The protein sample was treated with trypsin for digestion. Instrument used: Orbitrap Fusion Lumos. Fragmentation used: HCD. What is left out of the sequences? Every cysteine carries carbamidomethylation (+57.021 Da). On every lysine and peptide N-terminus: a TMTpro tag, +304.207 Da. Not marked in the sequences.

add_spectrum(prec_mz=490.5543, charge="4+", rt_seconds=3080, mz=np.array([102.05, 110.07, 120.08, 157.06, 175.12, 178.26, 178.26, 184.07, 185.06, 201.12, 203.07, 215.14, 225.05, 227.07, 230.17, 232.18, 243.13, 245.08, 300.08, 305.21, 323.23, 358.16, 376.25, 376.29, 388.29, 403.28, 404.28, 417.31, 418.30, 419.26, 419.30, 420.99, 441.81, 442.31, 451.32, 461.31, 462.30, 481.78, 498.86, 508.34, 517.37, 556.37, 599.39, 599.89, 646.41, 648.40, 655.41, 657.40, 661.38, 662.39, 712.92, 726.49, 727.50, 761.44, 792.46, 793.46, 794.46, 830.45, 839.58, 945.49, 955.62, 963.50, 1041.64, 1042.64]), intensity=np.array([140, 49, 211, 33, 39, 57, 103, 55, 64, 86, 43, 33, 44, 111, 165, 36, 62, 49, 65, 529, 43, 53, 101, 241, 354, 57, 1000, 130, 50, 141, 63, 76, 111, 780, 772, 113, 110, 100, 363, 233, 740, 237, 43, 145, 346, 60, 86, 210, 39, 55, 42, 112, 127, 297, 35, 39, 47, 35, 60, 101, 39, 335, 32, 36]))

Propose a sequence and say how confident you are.
#1 VLEDSDLKK, almost certain, 99%

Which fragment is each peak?
451.32 = y1, 442.31 = y2++, 498.86 = y3++, 556.37 = y4++, 599.89 = y5++, 657.40 = y6++, 404.28 = b1, 517.37 = b2, 646.41 = b3, 761.44 = b4, 963.50 = b6, 648.40 = y6-H2O++, 712.92 = y7-H2O++, 830.45 = b5-H2O, 945.49 = b6-H2O, 376.29 = a1, 185.06 = int. DS-H2O, 203.07 = int. DS, 215.14 = int. LE-CO, 227.07 = int. ED-H2O, 243.13 = int. LE, 245.08 = int. ED, 358.16 = int. LED, 102.05 = imm. E, 305.21 = cleaved tag

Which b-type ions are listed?
b1, b2, b3, b4 and b6.